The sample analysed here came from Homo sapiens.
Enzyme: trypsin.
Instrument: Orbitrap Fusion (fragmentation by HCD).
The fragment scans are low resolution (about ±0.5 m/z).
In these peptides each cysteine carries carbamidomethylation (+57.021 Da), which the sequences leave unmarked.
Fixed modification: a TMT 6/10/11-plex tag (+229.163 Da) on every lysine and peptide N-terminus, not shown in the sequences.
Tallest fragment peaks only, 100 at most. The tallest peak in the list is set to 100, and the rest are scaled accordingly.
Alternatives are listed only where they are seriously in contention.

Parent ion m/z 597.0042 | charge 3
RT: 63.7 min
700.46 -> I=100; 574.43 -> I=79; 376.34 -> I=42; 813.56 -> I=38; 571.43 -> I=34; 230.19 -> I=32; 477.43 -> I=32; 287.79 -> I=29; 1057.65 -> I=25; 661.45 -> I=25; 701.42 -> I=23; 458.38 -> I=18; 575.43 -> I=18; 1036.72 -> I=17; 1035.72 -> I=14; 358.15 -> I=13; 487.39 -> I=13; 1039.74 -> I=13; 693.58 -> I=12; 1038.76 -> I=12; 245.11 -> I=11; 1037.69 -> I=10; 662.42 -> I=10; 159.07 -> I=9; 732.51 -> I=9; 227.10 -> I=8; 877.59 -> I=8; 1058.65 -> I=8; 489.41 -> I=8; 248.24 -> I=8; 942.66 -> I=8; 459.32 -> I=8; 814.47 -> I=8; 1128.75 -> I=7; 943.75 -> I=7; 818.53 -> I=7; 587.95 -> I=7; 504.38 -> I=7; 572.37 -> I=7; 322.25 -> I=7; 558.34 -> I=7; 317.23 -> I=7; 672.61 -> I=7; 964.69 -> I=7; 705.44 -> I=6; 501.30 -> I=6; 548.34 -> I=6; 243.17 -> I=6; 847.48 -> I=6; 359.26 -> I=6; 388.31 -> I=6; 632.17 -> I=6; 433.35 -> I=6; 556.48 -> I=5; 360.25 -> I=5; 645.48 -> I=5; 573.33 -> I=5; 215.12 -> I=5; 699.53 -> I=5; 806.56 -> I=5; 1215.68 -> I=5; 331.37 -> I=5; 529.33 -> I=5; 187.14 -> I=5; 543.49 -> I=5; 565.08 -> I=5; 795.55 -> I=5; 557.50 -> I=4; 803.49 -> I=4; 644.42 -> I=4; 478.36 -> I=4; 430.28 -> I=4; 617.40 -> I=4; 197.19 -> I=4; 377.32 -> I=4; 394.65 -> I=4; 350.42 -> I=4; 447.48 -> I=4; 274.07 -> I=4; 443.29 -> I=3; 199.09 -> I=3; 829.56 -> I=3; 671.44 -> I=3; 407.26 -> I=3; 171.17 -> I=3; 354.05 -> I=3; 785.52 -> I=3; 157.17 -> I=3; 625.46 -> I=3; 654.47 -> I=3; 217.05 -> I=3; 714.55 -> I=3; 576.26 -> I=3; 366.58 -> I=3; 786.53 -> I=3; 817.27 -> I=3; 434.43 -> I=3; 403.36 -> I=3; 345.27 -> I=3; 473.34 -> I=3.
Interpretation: EVIEIEDASPTK
Match probability: 0.99
Alternative assignments: none close
Modifications: only the fixed ones | Formula: C73[13C]8H135N15[15N]2O27 | Theoretical neutral mass: 1787.9922 Da | Cleavages seen: 10 of 11 | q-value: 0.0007 | Protein match: Transcriptional regulator ATRX (ATRX, P46100) | Residues: 1519-1530 | Taxon: Homo sapiens | Precursor neutral mass: 1787.991 Da | Order taken from the database: E1-V2
Matched peaks: y3++ = 287.79, y1 = 376.34, y1 iso1 = 377.32, b2 = 458.38, y2 = 477.43, y2 iso1 = 478.36, b7++ = 529.33, a3 = 543.49, b3 = 571.43, b3 iso1 = 572.37, y3 = 574.43, y3 iso1 = 575.43, y4-NH3 = 644.42, y4 = 661.45, y4 iso1 = 662.42, b4 = 700.46, b4 iso1 = 701.42, y5-H2O = 714.55, y5 = 732.51, b5-H2O = 795.55, b5 = 813.56, b5 iso1 = 814.47, y6 = 847.48, b6 = 942.66, b7 = 1057.65, b7 iso1 = 1058.65, b8 = 1128.75, b9 = 1215.68